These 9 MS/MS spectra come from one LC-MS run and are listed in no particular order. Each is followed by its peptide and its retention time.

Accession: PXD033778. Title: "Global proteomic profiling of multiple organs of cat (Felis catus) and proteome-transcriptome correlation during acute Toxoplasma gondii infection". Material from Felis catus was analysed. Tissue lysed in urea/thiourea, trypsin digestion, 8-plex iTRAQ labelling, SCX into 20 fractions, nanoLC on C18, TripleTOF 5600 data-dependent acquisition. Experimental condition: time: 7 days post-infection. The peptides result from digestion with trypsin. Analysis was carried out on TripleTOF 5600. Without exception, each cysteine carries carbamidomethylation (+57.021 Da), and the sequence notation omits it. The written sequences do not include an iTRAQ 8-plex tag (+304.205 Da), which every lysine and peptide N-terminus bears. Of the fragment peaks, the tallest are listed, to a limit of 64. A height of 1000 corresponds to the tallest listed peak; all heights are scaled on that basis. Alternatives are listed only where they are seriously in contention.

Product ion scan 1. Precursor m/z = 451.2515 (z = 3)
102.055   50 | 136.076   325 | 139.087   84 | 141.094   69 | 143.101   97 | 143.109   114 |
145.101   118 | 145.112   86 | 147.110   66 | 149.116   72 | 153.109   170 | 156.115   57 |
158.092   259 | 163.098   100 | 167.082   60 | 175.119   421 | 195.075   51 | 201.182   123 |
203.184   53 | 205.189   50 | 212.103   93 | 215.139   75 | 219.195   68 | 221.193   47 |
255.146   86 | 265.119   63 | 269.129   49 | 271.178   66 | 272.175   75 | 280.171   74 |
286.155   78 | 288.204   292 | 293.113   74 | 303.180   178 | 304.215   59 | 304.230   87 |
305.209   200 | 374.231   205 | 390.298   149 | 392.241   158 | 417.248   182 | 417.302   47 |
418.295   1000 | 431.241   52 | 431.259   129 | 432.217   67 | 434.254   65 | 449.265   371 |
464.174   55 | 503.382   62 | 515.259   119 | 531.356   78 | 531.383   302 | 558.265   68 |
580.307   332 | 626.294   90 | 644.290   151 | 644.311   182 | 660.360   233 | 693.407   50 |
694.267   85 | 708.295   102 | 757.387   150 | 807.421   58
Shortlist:
1. LLIEM(+15.99)EQR, high
Assigned peaks: 102.055 immonium E | 158.092 y1-17 | 175.119 y1 | 286.155 y2-17 | 303.180 y2 | 390.298 a1 | 418.295 b1 | 432.217 y3 | 503.382 a2 | 515.259 y4-64 | 531.383 b2 | 708.295 y5 | 757.387 y6-64
tR = 26.0 min

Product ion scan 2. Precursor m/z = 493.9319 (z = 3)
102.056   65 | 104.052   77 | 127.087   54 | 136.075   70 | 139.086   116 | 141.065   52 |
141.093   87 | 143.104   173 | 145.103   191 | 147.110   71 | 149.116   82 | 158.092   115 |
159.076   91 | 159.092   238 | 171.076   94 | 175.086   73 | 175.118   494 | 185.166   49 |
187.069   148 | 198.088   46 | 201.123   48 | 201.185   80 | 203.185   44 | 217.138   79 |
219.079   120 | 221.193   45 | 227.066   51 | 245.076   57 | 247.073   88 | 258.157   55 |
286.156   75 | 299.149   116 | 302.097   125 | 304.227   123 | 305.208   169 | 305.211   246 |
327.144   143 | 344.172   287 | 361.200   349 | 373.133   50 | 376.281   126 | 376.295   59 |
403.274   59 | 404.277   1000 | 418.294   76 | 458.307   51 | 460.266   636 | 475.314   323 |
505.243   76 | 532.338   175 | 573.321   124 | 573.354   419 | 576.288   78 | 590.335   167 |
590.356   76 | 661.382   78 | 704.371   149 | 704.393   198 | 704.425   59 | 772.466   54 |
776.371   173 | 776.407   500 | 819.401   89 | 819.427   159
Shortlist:
1. VAGEDMLVWR, high
Assigned peaks: 102.056 immonium E | 104.052 immonium M | 158.092 y1-17 | 159.076 internal GE-28 | 159.092 immonium W | 175.118 y1 | 187.069 internal GE | 219.079 internal DM-28 | 227.066 internal ED-18 | 245.076 internal ED | 247.073 internal DM | 286.156 internal VW | 302.097 internal GED | 305.211 whole tag | 344.172 y2-17 | 361.200 y2 | 373.133 internal AGED | 376.281 a1 | 404.277 b1 | 460.266 y3 | 475.314 b2 | 532.338 b3 | 573.354 y4 | 661.382 b4 | 704.393 y5 | 776.407 b5 | 819.427 y6
tR = 38.2 min

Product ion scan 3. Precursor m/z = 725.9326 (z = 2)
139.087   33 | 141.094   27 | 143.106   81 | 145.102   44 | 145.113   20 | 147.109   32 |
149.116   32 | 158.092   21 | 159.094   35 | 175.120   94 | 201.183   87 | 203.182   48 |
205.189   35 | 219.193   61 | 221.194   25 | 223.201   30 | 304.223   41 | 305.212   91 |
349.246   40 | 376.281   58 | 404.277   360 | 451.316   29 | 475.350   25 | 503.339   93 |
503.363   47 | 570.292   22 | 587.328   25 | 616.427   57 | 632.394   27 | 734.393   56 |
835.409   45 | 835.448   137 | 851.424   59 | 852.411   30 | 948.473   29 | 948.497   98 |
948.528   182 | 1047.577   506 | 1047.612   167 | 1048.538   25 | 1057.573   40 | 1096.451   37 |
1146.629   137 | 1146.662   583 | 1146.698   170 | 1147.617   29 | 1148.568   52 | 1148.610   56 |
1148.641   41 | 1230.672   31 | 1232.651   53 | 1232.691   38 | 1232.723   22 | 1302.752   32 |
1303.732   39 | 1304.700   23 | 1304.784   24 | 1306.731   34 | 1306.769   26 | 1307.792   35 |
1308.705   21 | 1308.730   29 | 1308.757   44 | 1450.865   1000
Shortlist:
1. VVITFNQGLR, high
Assigned peaks: 158.092 y1-17 | 175.120 y1 | 305.212 whole tag | 376.281 a1 | 404.277 b1 | 475.350 a2 | 570.292 y5-17 | 587.328 y5 | 616.427 b3 | 734.393 y6 | 835.448 y7 | 948.528 y8 | 1047.612 y9 | 1146.662 b8-17 | 1450.865 precursor
tR = 34.7 min

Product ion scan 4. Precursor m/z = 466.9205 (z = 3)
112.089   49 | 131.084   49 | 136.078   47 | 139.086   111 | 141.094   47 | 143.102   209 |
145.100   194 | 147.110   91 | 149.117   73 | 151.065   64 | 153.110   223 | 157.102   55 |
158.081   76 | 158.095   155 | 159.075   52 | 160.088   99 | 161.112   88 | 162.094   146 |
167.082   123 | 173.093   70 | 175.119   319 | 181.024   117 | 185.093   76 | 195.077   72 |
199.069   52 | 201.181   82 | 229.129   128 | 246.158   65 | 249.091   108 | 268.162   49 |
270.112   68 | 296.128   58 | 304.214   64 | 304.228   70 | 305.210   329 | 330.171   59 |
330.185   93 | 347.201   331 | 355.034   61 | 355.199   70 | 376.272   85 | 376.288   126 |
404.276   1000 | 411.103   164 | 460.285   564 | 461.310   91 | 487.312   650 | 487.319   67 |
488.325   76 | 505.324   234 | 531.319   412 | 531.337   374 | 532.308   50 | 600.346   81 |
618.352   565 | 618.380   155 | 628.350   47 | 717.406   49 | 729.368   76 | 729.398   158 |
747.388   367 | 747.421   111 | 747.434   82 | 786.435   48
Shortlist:
1. VTM(+15.99)ESALTAR, high
Assigned peaks: 158.095 y1-17 | 159.075 internal SA | 175.119 y1 | 229.129 y2-17 | 246.158 y2 | 249.091 internal TM(+15.99) | 305.210 whole tag | 330.171 y3-17 | 347.201 y3 | 376.288 a1 | 404.276 b1 | 460.285 y4 | 487.319 b2-18 | 505.324 b2 | 531.319 y5 | 600.346 y6-18 | 618.352 y6 | 717.406 b4-64 | 729.398 y7-18 | 747.388 y7
tR = 19.1 min

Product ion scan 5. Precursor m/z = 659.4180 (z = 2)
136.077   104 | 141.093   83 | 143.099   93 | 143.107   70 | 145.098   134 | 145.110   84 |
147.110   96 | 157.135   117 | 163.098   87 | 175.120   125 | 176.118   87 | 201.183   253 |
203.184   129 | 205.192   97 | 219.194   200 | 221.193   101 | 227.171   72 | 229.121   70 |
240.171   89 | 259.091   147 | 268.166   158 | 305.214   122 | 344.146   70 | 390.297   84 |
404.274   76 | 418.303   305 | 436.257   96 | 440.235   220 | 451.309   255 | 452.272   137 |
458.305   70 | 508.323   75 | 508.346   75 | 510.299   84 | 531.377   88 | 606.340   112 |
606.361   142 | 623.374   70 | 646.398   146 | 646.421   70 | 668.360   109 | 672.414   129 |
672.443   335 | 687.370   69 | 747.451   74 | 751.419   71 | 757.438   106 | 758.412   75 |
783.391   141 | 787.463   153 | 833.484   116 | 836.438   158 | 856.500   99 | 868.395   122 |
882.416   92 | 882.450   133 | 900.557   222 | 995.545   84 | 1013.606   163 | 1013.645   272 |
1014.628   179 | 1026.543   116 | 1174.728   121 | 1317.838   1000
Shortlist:
1. ILDTLGLLR, high
Assigned peaks: 175.120 y1 | 305.214 whole tag | 390.297 a1 | 418.303 b1 | 458.305 y4 | 531.377 b2 | 646.398 b3 | 672.443 y6 | 747.451 b4 | 787.463 y7 | 900.557 y8 | 1317.838 precursor
tR = 51.4 min

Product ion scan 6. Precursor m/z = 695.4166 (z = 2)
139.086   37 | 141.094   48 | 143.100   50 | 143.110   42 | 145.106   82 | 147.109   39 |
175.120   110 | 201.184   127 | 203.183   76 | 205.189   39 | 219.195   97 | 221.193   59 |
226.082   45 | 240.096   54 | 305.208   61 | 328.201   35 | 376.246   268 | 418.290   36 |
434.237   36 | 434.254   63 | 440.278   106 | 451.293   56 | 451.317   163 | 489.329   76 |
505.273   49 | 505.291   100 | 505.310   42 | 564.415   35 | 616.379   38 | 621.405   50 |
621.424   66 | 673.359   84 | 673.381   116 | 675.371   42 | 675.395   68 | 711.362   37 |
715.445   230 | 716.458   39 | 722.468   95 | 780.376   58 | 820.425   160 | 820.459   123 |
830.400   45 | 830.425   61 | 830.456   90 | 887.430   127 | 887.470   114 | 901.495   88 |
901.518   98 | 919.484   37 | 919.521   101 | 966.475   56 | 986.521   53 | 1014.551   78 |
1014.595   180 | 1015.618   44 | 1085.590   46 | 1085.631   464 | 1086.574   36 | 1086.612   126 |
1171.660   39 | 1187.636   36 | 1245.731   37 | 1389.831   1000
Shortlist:
1. ALADVATVLGR, high
Assigned peaks: 175.120 y1 | 328.201 y3-17 | 376.246 b1 | 489.329 b2 | 616.379 y6 | 675.395 b4 | 715.445 y7 | 830.456 y8 | 901.518 y9 | 1014.595 y10 | 1389.831 precursor
tR = 43.6 min

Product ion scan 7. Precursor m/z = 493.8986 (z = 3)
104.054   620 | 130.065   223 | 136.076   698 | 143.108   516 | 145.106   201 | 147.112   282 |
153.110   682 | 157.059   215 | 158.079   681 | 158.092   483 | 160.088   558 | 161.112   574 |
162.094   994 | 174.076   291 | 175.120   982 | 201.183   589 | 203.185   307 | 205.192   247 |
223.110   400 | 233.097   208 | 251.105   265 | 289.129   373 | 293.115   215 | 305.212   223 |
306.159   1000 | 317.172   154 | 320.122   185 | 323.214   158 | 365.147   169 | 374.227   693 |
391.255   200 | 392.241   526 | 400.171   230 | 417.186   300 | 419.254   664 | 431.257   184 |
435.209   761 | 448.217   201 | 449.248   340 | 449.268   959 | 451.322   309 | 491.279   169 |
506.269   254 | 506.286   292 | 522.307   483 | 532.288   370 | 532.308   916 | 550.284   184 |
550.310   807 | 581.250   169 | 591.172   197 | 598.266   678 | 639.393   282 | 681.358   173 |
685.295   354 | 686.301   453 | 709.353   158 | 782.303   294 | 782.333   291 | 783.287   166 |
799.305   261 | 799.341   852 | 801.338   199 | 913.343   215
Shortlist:
1. SGTMNSYEMR, high
Assigned peaks: 104.054 immonium M | 136.076 immonium Y | 158.092 y1-17 | 175.120 y1 | 233.097 internal TM | 289.129 y2-17 | 293.115 internal YE | 305.212 whole tag | 306.159 y2 | 365.147 internal NSY | 392.241 b1 | 400.171 y6^2+ | 417.186 y3-18 | 431.257 b2-18 | 435.209 y3 | 449.268 b2 | 532.308 b3-18 | 550.310 b3 | 581.250 y4-17 | 598.266 y4 | 681.358 b4 | 685.295 y5 | 782.303 y6-17 | 799.341 y6 | 913.343 y7-17
tR = 19.6 min

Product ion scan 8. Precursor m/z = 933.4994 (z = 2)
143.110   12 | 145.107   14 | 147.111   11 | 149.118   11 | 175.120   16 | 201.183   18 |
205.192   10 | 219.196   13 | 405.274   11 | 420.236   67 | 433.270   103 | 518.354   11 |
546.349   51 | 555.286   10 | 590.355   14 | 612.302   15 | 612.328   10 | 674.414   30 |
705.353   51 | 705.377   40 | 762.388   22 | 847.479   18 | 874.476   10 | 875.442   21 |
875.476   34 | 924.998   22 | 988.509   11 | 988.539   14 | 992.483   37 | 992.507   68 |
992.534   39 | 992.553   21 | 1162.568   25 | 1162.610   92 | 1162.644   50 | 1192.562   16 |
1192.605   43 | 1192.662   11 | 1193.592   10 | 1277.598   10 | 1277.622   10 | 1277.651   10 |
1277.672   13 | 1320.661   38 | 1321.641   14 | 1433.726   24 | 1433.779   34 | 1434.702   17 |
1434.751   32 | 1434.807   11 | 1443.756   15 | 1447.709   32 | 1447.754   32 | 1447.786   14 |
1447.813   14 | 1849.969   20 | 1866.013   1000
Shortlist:
1. QLQGFNTQLQQTR, high
Assigned peaks: 175.120 y1 | 405.274 a1 | 433.270 b1 | 518.354 a2 | 546.349 b2 | 674.414 b3 | 874.476 y7 | 924.998 precursor-17^2+ | 988.509 y8 | 992.553 b6 | 1192.605 y10 | 1320.661 y11 | 1433.726 y12 | 1866.013 precursor
tR = 27.3 min

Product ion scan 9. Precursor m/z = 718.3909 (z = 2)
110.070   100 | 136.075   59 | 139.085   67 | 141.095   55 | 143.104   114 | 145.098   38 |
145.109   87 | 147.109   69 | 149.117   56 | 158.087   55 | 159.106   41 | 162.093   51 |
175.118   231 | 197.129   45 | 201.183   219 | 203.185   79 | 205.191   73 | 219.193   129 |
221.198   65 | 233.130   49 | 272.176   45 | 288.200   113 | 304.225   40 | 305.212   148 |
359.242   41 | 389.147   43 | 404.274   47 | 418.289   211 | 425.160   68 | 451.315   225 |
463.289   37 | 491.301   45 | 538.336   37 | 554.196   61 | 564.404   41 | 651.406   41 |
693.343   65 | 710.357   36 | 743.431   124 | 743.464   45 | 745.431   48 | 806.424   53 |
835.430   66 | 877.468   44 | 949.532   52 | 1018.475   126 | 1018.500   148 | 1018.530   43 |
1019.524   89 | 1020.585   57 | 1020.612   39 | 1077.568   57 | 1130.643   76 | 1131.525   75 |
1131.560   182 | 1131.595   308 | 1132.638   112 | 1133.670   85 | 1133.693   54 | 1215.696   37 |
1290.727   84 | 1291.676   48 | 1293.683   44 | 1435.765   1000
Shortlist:
1. ICDIAAELAR, high
Assigned peaks: 175.118 y1 | 305.212 whole tag | 359.242 y3 | 418.289 b1 | 693.343 b3 | 743.431 y7 | 806.424 b4 | 877.468 b5 | 1018.500 y9 | 1077.568 b7
tR = 43.0 min